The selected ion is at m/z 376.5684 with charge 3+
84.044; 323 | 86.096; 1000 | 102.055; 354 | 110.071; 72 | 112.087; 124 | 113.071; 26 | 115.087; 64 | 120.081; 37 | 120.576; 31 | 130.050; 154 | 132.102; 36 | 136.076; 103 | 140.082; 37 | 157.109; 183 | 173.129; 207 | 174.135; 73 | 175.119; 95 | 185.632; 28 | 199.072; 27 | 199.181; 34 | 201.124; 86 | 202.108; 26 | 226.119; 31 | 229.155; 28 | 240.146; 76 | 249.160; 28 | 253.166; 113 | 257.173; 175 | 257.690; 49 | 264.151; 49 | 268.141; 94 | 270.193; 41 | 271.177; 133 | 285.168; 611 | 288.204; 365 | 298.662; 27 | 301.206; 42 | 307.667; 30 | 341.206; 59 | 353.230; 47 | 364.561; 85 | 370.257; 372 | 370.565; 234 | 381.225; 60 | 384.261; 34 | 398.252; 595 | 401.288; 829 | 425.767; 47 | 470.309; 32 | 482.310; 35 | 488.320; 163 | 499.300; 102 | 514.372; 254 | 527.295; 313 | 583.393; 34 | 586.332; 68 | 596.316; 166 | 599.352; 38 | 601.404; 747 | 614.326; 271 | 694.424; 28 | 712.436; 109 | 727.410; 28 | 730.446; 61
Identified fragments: 84.044 immonium E-H2O; 86.096 immonium L/I; 102.055 immonium E; 112.087 immonium R-NH3; 132.102 y1; 173.129 internal SL-CO; 201.124 internal SL; 257.173 a2; 257.690 y4++; 264.151 b4++; 268.141 b2-NH3; 270.193 y2-H2O; 271.177 y2-NH3; 285.168 b2; 288.204 y2; 298.662 b5-H2O++; 301.206 y5++; 307.667 b5++; 370.257 a3; 370.565 parent-H2O+++; 381.225 b3-NH3; 384.261 y3-NH3; 398.252 b3; 401.288 y3; 470.309 internal SLIR; 499.300 a4; 514.372 y4; 527.295 b4; 583.393 y5-H2O; 586.332 a5; 596.316 b5-H2O; 601.404 y5; 614.326 b5; 712.436 y6-H2O; 727.410 b6; 730.446 y6
Likeliest peptide: RQLESLIRL (99%)
Bonds covered: 7 of 8
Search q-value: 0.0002
Precursor neutral mass: 1126.683 Da
Residues whose order the peaks leave open: R1-Q2

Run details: The origin of the sample is Homo sapiens. No protease was added before measurement. Recorded with HCD fragmentation (instrument: Orbitrap Fusion).